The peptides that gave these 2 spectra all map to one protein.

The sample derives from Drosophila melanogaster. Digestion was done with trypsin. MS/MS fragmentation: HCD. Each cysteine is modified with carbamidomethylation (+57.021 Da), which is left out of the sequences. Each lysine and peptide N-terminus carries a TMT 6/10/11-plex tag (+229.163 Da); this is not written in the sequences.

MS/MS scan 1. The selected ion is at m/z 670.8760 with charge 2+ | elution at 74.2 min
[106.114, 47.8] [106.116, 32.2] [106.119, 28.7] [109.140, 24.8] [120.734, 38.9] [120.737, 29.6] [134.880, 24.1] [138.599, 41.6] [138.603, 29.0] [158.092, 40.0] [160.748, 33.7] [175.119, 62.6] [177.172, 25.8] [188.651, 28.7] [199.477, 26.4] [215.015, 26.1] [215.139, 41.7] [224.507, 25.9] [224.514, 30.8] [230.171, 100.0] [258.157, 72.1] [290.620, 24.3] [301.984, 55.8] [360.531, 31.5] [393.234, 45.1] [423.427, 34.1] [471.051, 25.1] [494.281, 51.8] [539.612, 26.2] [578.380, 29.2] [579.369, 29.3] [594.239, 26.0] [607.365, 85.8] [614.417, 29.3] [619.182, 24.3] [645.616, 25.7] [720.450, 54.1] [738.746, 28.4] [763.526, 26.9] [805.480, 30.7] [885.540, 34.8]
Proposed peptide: YTIIIGEM[+15.9949]R
Posterior probability: 0.98
Lower-ranked matches: none found
Assignments: y(1) at 175.119 | b(1) at 393.234 | b(2) at 494.281 | b(3) at 607.365 | b(4) at 720.450 | y(1)-NH3 at 158.092 | y(2)-CH4SO at 258.157 | a(3) at 579.369 | whole tag at 230.171

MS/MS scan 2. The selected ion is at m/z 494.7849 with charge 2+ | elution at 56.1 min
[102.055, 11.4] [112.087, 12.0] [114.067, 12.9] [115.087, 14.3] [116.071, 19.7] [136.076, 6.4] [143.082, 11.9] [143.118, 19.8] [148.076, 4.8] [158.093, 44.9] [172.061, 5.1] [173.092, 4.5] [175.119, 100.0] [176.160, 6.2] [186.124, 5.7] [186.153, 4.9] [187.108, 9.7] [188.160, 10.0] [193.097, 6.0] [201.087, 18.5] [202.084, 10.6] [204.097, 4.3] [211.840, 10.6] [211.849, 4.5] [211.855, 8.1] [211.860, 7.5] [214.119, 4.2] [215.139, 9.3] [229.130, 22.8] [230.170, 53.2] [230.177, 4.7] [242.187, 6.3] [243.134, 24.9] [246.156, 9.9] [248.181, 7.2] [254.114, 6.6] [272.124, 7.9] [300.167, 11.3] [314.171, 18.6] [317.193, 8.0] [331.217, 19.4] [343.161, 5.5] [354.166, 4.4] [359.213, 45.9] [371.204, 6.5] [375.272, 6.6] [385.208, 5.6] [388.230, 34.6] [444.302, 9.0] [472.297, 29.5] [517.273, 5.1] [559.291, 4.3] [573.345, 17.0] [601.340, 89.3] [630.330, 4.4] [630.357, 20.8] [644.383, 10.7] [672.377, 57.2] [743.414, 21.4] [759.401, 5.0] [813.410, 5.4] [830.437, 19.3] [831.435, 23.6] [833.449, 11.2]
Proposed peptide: ELEAAAR
Posterior probability: 0.99
Lower-ranked matches: none found
Assignments: y(1) at 175.119 | y(2) at 246.156 | y(3) at 317.193 | y(4) at 388.230 | y(5) at 517.273 | y(6) at 630.357 | b(1) at 359.213 | b(2) at 472.297 | b(3) at 601.340 | b(4) at 672.377 | b(5) at 743.414 | y(1)-NH3 at 158.093 | y(2)-NH3 at 229.130 | y(3)-NH3 at 300.167 | y(4)-NH3 at 371.204 | a(1) at 331.217 | a(2) at 444.302 | a(3) at 573.345 | a(4) at 644.383 | AA-CO internal at 115.087 | AA internal at 143.082 | EA-CO internal at 173.092 | EA internal at 201.087 | AAA internal at 214.119 | LE-CO internal at 215.139 | LE internal at 243.134 | EAA-H2O internal at 254.114 | EAA internal at 272.124 | LEA internal at 314.171 | EAAA internal at 343.161 | LEAA internal at 385.208 | imm. E at 102.055 | imm. R-NH3 at 112.087 | whole tag at 230.170

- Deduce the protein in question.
  Telomere-associated protein RIF1 (Rif1, Q9XZ34).

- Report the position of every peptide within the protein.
  YTIIIGEMR (114-122), ELEAAAR (803-809).

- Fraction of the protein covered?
  1%, that is 16 of 1416 residues.